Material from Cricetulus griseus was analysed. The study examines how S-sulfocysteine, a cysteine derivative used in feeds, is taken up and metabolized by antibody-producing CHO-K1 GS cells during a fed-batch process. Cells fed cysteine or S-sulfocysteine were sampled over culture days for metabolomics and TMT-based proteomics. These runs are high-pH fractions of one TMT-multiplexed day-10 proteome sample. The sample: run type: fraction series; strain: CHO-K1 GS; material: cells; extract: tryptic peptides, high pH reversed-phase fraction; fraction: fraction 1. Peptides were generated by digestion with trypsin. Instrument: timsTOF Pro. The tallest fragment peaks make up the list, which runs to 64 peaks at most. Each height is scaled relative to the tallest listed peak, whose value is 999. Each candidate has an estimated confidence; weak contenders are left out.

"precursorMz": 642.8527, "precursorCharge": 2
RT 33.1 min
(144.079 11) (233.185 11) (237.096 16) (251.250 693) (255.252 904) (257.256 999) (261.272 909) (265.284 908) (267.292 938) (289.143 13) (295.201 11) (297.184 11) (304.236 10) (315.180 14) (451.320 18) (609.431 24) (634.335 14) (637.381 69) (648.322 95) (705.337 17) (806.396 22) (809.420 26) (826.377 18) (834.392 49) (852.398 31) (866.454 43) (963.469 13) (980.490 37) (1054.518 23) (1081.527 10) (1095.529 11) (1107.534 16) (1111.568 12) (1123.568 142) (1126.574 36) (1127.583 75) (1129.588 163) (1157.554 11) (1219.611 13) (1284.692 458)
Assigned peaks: 451.320 y1, 637.381 y3, 809.420 y5, 866.454 y6, 648.322 b4, 705.337 b5, 834.392 b6, 806.396 a6, 634.335 p-NH3(2+), 1284.692 p
Peptide matches:
  [+304.2071]-NGGDGEK[+304.2071]	90%
Error: -4.5 ppm
Intensity explained: 12%
Bond coverage: 5 of 6
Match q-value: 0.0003
Neutral mass: 1283.691 Da
Residues the ladder does not order: G3-D4